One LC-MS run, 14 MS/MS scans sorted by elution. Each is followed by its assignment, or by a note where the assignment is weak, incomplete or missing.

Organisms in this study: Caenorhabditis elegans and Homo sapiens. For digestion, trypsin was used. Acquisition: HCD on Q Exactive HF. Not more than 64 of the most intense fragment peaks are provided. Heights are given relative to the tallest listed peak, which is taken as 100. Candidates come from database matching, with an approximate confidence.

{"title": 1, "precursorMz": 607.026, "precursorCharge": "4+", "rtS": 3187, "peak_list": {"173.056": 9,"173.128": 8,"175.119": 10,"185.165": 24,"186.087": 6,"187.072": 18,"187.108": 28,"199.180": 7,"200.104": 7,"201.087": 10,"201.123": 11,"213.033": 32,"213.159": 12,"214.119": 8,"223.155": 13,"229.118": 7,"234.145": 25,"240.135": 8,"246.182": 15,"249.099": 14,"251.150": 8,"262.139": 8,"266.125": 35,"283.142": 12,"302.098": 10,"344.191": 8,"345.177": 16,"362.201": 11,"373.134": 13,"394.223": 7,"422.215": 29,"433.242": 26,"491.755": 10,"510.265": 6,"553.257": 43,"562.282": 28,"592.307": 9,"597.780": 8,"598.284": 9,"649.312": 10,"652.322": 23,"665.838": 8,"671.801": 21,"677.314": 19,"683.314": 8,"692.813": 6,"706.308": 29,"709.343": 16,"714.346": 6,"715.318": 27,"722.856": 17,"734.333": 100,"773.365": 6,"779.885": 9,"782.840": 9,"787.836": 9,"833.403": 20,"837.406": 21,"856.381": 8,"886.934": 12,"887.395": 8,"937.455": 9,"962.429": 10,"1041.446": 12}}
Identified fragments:
- 234.15: y2
- 362.20: y3
- 433.24: y4
- 562.28: y5
- 677.31: y6
- 734.33: y7
- 833.40: y8
- 692.81: y12^2
- 887.40: y16^2
- 266.13: b2
- 422.22: b4
- 553.26: b5
- 652.32: b6
- 709.34: b7
- 856.38: b8
- 1041.45: b10
- 671.80: b12^2
- 715.32: b13^2
- 344.19: y3-H2O
- 345.18: y3-NH3
- 249.10: b2-NH3
- 706.31: b13-H2O^2
- 787.84: b14-H2O^2
- 394.22: a4
- 173.06: int(GD)
- 186.09: int(QG)
- 200.10: int(AQ)
- 201.09: int(EA)
- 302.10: int(GDE)
- 373.13: int(GDEA)
Sequence: HQGVMVGM[+15.9949]GQK[+58.0055]DSYVGDEAQSK, fair

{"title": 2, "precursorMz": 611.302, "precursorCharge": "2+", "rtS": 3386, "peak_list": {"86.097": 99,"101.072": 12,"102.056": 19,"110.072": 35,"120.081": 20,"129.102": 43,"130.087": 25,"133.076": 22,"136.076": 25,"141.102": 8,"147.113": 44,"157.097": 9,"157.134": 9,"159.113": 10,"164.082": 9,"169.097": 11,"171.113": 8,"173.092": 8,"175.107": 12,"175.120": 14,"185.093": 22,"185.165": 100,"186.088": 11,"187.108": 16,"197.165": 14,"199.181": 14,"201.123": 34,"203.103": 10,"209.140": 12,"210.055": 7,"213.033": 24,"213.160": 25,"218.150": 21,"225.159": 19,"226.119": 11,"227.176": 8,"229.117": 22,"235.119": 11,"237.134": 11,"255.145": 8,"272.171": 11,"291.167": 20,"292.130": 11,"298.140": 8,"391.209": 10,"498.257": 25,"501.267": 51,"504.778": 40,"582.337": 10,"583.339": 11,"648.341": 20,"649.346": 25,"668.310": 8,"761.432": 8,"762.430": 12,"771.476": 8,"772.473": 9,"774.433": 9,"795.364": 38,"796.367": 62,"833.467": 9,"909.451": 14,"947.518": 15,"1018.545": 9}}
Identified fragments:
- 147.11: y1
- 291.17: y3
- 648.34: y7
- 229.12: b2
- 129.10: y1-H2O
- 130.09: y1-NH3
- 187.11: y2-NH3
- 201.12: a2
- 86.10: L/I immonium
- 101.07: Q immonium
- 649.35: y7 iso1
Sequence: DILAC[+57.0215]AQTGSGK selected as M+1, speculative; alternatively DIDDLQQM[+15.9949]VK selected as M+1, speculative

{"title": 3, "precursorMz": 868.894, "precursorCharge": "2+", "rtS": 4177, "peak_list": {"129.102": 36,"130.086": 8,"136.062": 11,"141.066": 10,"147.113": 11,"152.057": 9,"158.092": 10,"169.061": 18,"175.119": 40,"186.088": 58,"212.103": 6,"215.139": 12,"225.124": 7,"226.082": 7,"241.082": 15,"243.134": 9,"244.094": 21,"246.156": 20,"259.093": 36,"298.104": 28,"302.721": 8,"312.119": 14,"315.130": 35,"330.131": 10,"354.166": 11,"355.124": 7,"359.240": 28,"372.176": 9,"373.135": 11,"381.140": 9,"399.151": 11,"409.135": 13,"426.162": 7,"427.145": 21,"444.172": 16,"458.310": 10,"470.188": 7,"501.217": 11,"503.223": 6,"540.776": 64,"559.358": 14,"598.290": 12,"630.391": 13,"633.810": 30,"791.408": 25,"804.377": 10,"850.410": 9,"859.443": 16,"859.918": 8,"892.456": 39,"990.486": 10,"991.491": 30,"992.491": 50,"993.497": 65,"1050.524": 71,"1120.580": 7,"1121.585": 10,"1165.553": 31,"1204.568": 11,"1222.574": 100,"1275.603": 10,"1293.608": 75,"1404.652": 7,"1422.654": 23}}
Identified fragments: nothing assigned
Sequence: no confident match

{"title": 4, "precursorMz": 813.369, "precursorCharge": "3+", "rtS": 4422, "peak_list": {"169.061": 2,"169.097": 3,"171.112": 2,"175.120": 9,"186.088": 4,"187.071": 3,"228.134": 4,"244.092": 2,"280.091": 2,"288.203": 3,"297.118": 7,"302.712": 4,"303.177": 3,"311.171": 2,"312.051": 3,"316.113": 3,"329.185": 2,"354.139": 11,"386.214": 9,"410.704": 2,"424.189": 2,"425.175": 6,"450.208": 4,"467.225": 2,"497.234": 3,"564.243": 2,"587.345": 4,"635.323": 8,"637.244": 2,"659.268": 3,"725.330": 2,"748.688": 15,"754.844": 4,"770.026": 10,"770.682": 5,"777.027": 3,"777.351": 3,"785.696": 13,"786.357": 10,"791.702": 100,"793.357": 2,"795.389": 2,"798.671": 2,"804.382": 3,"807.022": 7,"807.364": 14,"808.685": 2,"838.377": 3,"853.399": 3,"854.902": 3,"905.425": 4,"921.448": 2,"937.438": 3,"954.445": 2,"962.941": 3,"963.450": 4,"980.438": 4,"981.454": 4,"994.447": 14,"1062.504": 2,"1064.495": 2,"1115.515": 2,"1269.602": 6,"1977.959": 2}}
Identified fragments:
- 175.12: y1
- 303.18: y3
- 450.21: y4
- 937.44: y17^2
- 770.03: y20^3
- 564.24: b4
- 497.23: b9^2
- 1064.50: b10
- 777.35: b14^2
- 994.45: b17^2
- 386.21: y4-CH4SO
- 980.44: y8-CH4SO
- 791.70: prec-CH4SO^3
- 807.02: prec-H2O^3
- 807.36: prec-NH3^3
Sequence: EYRDTTVAGAVTQ[+0.9840]C[+57.0215]YRDM[+15.9949]GAR selected as M+1, fair; alternatively EYRDTTVAGAVTQC[+57.0215]YRDM[+15.9949]GAR selected as M+2, speculative

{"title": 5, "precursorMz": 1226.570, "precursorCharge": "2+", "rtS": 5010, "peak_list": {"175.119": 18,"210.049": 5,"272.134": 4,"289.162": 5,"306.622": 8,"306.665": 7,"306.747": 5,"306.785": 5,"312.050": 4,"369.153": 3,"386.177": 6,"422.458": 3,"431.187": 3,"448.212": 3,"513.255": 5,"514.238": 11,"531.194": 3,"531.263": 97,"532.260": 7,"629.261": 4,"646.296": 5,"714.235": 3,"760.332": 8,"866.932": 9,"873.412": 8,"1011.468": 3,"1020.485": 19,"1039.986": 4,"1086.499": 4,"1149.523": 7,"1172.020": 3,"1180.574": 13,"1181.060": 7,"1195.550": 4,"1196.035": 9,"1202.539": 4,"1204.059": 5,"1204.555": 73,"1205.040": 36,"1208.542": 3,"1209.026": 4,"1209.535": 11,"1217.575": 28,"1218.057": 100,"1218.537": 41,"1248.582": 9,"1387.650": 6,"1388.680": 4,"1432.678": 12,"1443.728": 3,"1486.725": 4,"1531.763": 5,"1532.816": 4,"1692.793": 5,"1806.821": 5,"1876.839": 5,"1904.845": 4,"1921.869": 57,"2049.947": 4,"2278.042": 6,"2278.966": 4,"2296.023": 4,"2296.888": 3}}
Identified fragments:
- 175.12: y1
- 289.16: y2
- 531.26: y4
- 646.30: y5
- 760.33: y6
- 873.41: y7
- 1020.49: y8
- 1149.52: y9
- 1248.58: y10
- 866.93: y14^2
- 1011.47: y16^2
- 1039.99: y17^2
- 431.19: b5
- 1204.56: b11
- 1692.79: b15
- 1806.82: b16
- 1921.87: b17
- 2049.95: b18
- 2278.04: b20
- 272.13: y2-NH3
- 386.18: y3-NH3
- 513.26: y4-H2O
- 514.24: y4-NH3
- 629.26: y5-NH3
- 1387.65: y11-NH3
- 1486.73: y12-NH3
- 1904.85: b17-NH3
- 1217.58: prec-H2O^2
- 1218.06: prec-NH3^2
Sequence: TGSQGQ[+0.9840]C[+57.0215]TQVRVEFINDQNNR, tentative; alternatively TGSQGQC[+57.0215]TQ[+0.9840]VRVEFINDQNNR, tentative

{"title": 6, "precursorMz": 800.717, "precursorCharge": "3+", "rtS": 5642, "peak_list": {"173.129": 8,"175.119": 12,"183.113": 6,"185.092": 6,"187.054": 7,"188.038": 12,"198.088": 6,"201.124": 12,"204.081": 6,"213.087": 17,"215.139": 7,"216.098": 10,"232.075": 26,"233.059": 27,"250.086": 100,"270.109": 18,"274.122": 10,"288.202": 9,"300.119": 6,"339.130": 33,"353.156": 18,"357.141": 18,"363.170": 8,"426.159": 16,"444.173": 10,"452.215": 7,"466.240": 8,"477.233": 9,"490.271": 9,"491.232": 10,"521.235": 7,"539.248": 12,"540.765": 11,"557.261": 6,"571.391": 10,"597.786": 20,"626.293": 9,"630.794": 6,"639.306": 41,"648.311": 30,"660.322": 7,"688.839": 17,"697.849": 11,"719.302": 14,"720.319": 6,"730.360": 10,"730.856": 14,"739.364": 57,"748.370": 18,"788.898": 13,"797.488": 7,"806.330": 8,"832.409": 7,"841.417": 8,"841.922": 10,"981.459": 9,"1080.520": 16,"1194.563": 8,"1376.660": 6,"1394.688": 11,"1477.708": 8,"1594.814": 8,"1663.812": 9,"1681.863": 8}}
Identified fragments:
- 250.09: y2
- 363.17: y3
- 719.30: y7
- 806.33: y8
- 216.10: b2
- 353.16: b3
- 466.24: b4
- 660.32: b6
- 981.46: b9
- 491.23: b9^2
- 1080.52: b10
- 540.77: b10^2
- 1194.56: b11
- 597.79: b11^2
- 648.31: b12^2
- 1394.69: b13
- 697.85: b13^2
- 748.37: b14^2
- 1594.81: b15
- 841.42: b16^2
- 232.08: y2-H2O
- 198.09: b2-H2O
- 639.31: b12-H2O^2
- 1376.66: b13-H2O
- 688.84: b13-H2O^2
- 1477.71: b14-H2O
- 739.36: b14-H2O^2
- 788.90: b15-H2O^2
- 1663.81: b16-H2O
- 832.41: b16-H2O^2
- 173.13: int(TV-CO)
- 183.11: int(TV-H2O)
- 185.09: int(SP)
- 201.12: int(TV)
- 213.09: int(PD)
- 270.11: int(PDG)
- 274.12: int(LC[+57.0215])
- 300.12: int(SPD)
- 357.14: int(SPDG)
- 841.92: b16^2 iso1
Sequence: TNHIGHTGYVNTVTVSPDGSLC[+57.0215]A, firm

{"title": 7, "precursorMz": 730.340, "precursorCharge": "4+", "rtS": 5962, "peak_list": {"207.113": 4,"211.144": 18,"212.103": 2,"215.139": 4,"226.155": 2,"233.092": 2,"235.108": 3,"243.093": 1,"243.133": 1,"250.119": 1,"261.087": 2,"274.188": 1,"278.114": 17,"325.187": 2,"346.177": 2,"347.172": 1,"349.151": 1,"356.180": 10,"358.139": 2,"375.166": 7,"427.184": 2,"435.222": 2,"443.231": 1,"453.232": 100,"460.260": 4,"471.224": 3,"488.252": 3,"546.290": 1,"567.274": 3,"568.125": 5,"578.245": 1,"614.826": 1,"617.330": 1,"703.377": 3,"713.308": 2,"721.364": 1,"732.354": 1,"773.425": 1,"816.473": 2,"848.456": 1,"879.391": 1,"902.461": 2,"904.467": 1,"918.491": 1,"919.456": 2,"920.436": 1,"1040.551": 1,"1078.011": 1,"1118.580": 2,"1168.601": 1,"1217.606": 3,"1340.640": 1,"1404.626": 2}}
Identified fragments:
- 274.19: y2
- 703.38: y6
- 1040.55: y9
- 1168.60: y10
- 235.11: b2
- 349.15: b3
- 207.11: a2
Sequence: AYNADFDGDEMNGHLVQSHIAQTEVR selected as M+1, good; alternatively AYNADFDGDEMN[+0.9840]GHLVQSHIAQTEVR, speculative

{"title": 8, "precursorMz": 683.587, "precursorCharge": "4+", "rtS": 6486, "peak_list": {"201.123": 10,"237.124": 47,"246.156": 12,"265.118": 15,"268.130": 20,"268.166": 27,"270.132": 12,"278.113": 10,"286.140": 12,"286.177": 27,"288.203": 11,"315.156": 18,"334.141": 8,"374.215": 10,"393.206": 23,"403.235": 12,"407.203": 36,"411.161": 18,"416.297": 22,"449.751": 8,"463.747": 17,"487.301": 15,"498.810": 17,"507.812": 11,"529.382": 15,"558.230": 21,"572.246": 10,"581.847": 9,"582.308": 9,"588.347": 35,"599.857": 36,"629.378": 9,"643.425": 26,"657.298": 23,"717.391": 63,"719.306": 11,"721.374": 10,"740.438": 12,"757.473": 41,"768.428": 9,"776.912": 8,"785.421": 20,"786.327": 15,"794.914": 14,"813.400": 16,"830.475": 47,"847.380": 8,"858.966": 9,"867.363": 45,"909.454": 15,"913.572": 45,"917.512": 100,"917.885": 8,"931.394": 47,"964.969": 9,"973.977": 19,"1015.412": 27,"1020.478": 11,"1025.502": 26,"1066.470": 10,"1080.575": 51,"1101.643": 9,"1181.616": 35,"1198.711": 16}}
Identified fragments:
- 288.20: y2
- 629.38: y5
- 721.37: y12^2
- 794.91: y13^2
- 909.45: y16^2
- 973.98: y17^2
- 270.13: b4^2
- 393.21: b6^2
- 572.25: b10^2
- 931.39: b16^2
- 964.97: y17-H2O^2
Sequence: K[+58.0055]TNHFVEGGDFGNREDQINNLLR, speculative

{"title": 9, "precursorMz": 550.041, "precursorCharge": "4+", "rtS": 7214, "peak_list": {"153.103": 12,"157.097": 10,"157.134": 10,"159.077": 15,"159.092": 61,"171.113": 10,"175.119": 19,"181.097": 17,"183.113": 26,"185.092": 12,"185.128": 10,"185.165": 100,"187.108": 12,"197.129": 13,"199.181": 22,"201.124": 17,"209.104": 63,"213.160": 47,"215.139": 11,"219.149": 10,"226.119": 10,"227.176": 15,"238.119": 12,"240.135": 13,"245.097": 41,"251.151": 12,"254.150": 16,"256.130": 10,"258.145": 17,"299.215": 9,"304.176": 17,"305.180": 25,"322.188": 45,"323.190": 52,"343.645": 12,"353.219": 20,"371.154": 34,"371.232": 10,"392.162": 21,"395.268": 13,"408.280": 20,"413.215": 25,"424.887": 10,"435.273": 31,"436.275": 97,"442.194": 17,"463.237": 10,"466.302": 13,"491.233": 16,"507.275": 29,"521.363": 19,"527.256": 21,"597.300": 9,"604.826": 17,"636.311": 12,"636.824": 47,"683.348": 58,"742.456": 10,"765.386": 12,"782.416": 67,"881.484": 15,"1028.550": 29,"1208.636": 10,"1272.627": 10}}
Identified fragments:
- 413.22: y3
- 527.26: y4
- 683.35: y6
- 782.42: y7
- 881.48: y8
- 1028.55: y9
- 636.82: y11^2
- 424.89: y11^3
- 213.16: b2
- 258.15: y2-H2O
- 1208.64: y11-CH4SO
- 604.83: y11-CH4SO^2
- 395.27: b4-H2O
- 466.30: b5-H2O
- 185.17: a2
- 238.12: int(SAP-H2O)
- 256.13: int(SAP)
- 371.15: int(PSAD)
- 392.16: int(PM[+15.9949]F)
- 442.19: int(PSADA)
- 491.23: int(PM[+15.9949]FV)
Sequence: VIISAPSADAPM[+15.9949]FVVGVNHEK, speculative; alternatively VIISAPSADAPMYVVGVNHEK, speculative

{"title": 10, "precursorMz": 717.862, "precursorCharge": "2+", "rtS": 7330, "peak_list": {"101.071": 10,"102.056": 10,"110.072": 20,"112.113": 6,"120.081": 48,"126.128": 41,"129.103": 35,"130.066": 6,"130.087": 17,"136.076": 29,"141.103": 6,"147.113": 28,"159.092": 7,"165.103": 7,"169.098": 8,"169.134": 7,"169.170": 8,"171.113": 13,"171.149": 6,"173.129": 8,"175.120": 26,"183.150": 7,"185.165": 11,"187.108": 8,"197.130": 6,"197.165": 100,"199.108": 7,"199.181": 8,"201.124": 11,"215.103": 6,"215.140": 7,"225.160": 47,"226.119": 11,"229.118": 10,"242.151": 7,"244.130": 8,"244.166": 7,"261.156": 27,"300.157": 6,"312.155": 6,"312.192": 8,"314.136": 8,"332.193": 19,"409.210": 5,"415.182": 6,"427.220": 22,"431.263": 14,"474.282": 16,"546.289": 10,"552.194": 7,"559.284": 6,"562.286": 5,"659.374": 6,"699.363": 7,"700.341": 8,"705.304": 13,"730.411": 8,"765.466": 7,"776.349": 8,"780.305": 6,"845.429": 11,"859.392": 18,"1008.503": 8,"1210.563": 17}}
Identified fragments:
- 147.11: y1
- 261.16: y2
- 332.19: y3
- 431.26: y4
- 546.29: y5
- 659.37: y6
- 730.41: y7
- 1008.50: y9
- 312.19: b3
- 427.22: b4
- 705.30: b6
- 776.35: b7
- 129.10: y1-H2O
- 130.09: y1-NH3
- 244.13: y2-NH3
- 409.21: b4-H2O
- 112.11: a1
- 300.16: int(DAL)
- 415.18: int(DALD)
- 136.08: Y immonium
Sequence: [+26.0157]-LTADYDALDVANK, tentative

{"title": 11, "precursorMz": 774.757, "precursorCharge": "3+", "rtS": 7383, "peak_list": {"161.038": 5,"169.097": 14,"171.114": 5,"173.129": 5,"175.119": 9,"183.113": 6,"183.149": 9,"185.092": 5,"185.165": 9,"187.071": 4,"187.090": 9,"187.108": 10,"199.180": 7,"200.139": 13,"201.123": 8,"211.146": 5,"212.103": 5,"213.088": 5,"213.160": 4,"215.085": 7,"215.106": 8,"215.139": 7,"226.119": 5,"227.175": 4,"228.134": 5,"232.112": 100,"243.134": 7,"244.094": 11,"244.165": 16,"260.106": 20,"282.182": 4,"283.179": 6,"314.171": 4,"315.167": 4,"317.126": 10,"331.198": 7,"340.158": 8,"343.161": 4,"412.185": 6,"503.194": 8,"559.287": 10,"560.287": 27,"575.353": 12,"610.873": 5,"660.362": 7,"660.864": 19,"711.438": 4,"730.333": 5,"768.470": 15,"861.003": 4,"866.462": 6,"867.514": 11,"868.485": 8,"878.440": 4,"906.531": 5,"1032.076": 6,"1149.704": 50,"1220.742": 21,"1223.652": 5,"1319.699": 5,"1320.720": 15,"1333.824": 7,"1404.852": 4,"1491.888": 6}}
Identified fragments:
- 244.17: y2
- 331.20: y3
- 711.44: y7
- 768.47: y8
- 867.51: y9
- 1149.70: y11
- 575.35: y11^2
- 1220.74: y12
- 610.87: y12^2
- 1333.82: y13
- 1404.85: y14
- 1491.89: y15
- 861.00: y18^2
- 1032.08: y22^2
- 260.11: b2
- 317.13: b3
- 503.19: b5
- 730.33: b8
- 314.17: y3-NH3
- 232.11: a2
- 169.10: int(AP)
- 171.11: int(LG)
- 173.13: int(LS-CO)
- 183.11: int(LS-H2O)
- 183.15: int(PL-CO)
- 185.09: int(SP)
- 187.07: int(GE)
- 201.12: int(LS)
- 211.15: int(PL)
- 228.13: int(VGA)
- 244.09: int(GGE)
- 282.18: int(LAP)
- 283.18: int(PK[+57.0215])
- 343.16: int(VGGE)
Sequence: C[+57.0215]VGGEVGATSALAPK[+57.0215]VGPLGLSPK, fair

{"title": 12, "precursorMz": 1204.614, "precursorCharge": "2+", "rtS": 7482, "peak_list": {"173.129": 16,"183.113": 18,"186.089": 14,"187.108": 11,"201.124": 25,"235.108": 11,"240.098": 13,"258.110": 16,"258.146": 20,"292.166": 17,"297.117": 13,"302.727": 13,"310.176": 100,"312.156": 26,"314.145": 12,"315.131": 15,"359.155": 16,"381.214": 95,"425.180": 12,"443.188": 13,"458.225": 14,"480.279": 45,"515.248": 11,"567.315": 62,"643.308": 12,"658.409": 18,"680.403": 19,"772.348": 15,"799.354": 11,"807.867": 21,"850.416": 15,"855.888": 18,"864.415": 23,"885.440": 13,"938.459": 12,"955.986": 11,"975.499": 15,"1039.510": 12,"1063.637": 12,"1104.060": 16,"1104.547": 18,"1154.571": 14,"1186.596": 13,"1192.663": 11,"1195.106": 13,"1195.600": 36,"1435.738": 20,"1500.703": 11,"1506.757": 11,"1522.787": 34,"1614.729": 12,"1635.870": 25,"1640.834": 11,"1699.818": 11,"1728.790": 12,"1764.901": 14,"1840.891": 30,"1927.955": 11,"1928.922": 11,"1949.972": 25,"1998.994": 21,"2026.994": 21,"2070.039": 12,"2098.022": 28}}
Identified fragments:
- 310.18: y2
- 381.21: y3
- 480.28: y4
- 567.32: y5
- 680.40: y6
- 1063.64: y9
- 1192.66: y10
- 1435.74: y12
- 1522.79: y13
- 1635.87: y14
- 1764.90: y15
- 1949.97: y17
- 975.50: y17^2
- 1039.51: y18^2
- 1104.06: y19^2
- 1154.57: y20^2
- 201.12: b2
- 458.23: b4
- 515.25: b5
- 643.31: b6
- 772.35: b7
- 885.44: b8
- 1500.70: b13
- 1614.73: b14
- 807.87: b14^2
- 864.42: b15^2
- 1840.89: b16
- 1927.96: b17
- 2026.99: b18
- 2098.02: b19
- 292.17: y2-H2O
- 938.46: y16-NH3^2
- 183.11: b2-H2O
- 312.16: b3-H2O
- 799.35: b14-NH3^2
- 855.89: b15-NH3^2
- 173.13: a2
- 2070.04: a19
- 1195.11: prec-H2O^2
- 1195.60: prec-NH3^2
- 186.09: int(QG)
- 187.11: int(SV)
- 235.11: int(AY)
- 240.10: int(EQ-H2O)
- 258.11: int(EQ)
- 258.15: int(SVA)
- 297.12: int(EQG-H2O)
- 314.15: int(QGQ)
- 315.13: int(EQG)
- 359.16: int(TEQ)
- 443.19: int(EQGQ)
Sequence: VTEQGQELSNEERNLLSVAYK selected as M+1, firm

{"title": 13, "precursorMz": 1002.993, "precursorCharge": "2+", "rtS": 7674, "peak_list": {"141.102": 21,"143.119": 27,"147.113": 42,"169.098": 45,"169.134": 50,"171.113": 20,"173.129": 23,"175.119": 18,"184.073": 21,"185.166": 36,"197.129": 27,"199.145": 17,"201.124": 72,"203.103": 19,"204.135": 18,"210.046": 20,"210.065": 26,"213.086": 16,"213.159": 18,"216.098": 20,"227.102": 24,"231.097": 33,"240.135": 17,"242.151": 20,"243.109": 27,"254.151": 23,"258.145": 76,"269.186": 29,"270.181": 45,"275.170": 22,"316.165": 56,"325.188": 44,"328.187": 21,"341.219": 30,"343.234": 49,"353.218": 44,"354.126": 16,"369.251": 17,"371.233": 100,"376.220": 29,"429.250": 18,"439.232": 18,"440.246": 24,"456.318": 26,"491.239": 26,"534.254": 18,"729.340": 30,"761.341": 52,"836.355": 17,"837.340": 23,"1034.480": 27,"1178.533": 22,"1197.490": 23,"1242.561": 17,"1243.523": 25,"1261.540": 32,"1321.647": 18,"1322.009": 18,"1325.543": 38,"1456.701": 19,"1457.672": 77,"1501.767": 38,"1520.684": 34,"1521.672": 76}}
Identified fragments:
- 147.11: y1
- 275.17: y3
- 376.22: y4
- 491.24: y5
- 837.34: y8
- 1197.49: y11
- 1325.54: y13
- 1521.67: y15
- 761.34: y15^2
- 201.12: b2
- 371.23: b4
- 258.15: y3-NH3
- 1457.67: y15-CH4SO
- 729.34: y15-CH4SO^2
- 353.22: b4-H2O
- 173.13: a2
- 343.23: a4
- 254.15: int(PVG)
- 325.19: int(PVGA)
Sequence: ISLGLPVGAVM[+15.9949]NC[+57.0215]ADN[+0.9840]TGAK, fair; alternatively ISLGLPVGAVM[+15.9949]N[+0.9840]C[+57.0215]ADNTGAK, speculative

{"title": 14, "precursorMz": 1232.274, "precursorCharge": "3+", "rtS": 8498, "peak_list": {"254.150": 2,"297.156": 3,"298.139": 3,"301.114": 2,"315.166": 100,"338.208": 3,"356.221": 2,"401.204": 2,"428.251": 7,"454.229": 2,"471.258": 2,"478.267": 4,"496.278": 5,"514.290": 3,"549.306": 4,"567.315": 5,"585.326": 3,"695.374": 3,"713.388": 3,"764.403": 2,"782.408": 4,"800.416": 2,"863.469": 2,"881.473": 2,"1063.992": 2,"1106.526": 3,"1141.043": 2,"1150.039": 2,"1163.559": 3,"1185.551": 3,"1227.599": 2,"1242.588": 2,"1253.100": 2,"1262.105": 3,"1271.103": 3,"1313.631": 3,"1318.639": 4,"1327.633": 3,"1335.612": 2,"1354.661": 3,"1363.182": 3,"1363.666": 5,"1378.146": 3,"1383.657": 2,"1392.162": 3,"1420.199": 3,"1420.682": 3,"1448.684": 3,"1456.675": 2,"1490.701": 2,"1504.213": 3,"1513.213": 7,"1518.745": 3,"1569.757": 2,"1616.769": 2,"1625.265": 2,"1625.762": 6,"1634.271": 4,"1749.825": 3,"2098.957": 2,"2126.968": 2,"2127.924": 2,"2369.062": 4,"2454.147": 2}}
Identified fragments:
- 315.17: y3
- 428.25: y4
- 356.22: b3
- 514.29: b5
- 585.33: b6
- 713.39: b7
- 800.42: b8
- 1749.83: b17
- 2098.96: b20
- 1106.53: b21^2
- 2454.15: b23
- 1227.60: b23^2
- 1271.10: b24^2
- 1327.63: b25^2
- 1363.18: b26^2
- 1420.20: b27^2
- 1448.68: b28^2
- 1513.21: b29^2
- 1569.76: b30^2
- 1634.27: b31^2
- 297.16: y3-H2O
- 298.14: y3-NH3
- 338.21: b3-H2O
- 496.28: b5-H2O
- 567.32: b6-H2O
- 695.37: b7-H2O
- 782.41: b8-H2O
- 881.47: b9-H2O
- 1313.63: b13-NH3
- 1262.11: b24-H2O^2
- 1318.64: b25-H2O^2
- 1354.66: b26-NH3^2
- 1504.21: b29-H2O^2
- 1625.27: b31-H2O^2
- 1625.76: b31-NH3^2
- 301.11: int(NGE)
- 401.20: int(ESIA)
Sequence: EILGTAQSVGC[+57.0215]TID[-18.0106]GQHPHDIIESIANGEIEIPAQ, speculative; alternatively EILGTAQS[-18.0106]VGC[+57.0215]TIDGQHPHDIIESIANGEIEIPAQ, speculative; alternatively EILGTAQSVGC[+57.0215]TIDGQHPHD[-18.0106]IIESIANGEIEIPAQ, speculative